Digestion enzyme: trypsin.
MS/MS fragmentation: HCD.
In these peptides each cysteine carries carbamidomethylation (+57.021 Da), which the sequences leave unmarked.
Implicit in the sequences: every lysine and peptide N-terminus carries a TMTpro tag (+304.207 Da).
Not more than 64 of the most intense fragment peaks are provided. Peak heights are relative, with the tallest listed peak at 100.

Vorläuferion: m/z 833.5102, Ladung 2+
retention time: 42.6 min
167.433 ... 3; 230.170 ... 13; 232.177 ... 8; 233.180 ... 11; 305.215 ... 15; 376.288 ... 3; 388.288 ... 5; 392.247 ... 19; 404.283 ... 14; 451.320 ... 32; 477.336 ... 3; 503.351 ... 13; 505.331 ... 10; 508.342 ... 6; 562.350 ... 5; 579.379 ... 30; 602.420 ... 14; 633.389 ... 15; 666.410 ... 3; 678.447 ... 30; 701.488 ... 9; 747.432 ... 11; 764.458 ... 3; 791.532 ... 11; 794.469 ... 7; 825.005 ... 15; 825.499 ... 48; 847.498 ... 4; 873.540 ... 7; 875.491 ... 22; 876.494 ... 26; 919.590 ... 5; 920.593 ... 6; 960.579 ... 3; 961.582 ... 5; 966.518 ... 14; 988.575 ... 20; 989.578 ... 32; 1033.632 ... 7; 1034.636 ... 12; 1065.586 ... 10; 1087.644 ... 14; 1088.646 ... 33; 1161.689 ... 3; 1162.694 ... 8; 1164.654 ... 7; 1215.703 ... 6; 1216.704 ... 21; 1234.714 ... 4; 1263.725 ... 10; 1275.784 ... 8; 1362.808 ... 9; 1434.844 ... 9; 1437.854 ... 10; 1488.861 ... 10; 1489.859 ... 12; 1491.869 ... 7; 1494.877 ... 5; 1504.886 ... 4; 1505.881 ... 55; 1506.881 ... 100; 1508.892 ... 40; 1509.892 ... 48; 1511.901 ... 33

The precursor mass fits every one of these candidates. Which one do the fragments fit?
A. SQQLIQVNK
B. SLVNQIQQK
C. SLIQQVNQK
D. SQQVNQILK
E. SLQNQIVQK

Option E, SLQNQIVQK.

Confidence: confident
Annotation:
mz,ion
305.22,whole tag
392.25,b1
451.32,y1
477.34,a2
505.33,b2
562.35,y2-17
579.38,y2
633.39,b3
678.45,y3
747.43,b4
791.53,y4
825.01,p-17^2
847.50,a5
875.49,b5
919.59,y5
960.58,a6
988.58,b6
1033.63,y6
1087.64,b7
1161.69,y7
1215.70,b8